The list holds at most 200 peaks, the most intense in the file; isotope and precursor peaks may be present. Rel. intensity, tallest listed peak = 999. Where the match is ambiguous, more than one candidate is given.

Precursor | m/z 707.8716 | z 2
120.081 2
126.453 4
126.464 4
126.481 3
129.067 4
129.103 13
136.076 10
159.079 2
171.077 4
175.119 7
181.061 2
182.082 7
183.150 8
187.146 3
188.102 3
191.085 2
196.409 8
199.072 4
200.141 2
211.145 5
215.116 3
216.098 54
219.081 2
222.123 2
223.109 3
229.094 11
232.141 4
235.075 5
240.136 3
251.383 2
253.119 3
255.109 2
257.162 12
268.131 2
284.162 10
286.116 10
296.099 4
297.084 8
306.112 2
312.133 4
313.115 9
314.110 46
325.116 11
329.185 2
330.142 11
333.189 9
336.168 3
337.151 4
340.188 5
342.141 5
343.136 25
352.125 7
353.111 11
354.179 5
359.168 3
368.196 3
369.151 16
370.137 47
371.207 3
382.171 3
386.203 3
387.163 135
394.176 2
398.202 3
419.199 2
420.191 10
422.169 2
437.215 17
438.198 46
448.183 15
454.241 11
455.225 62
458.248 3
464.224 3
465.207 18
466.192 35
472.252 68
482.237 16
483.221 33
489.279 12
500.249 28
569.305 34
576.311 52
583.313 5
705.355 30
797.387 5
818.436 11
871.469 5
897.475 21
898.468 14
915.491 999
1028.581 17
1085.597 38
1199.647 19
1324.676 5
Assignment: TNNGIPLESGVTGR [0.99]
Modifications: none; Explained intensity: 76%; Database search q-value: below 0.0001; Stretches of unproven order: T1-N2, G10-V11
Annotation:
y1	175.119
IP-CO internal	183.150
a2	188.102
b2-NH3	199.072
IP internal	211.145
y2-NH3	215.116
b2	216.098
NN internal	229.094
y2	232.141
NNG internal	286.116
b3-H2O	312.133
b3-NH3	313.115
b3	330.142
y3	333.189
PLE internal	340.188
a4	359.168
b4-H2O	369.151
b4-NH3	370.137
b4	387.163
y9 2+	458.248
y5-NH3	472.252
b5-H2O	482.237
b5-NH3	483.221
y5	489.279
b5	500.249
y6	576.311
PLESGV internal	583.313
y7	705.355
y8	818.436
y9-H2O	897.475
y9	915.491
y10	1028.581
y11	1085.597
y12	1199.647

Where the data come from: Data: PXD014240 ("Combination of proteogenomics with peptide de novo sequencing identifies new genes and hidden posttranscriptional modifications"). In terms of species, the sample is from Sordaria macrospora. Conditions of this sample: strain: R19027 (wild type); genotype: wild type; genome: PRJNA391581; material: mycelium; time: 7 days; medium: BMM liquid medium; method: trypsin digestion, pH 8. Enzyme used for proteolysis: trypsin.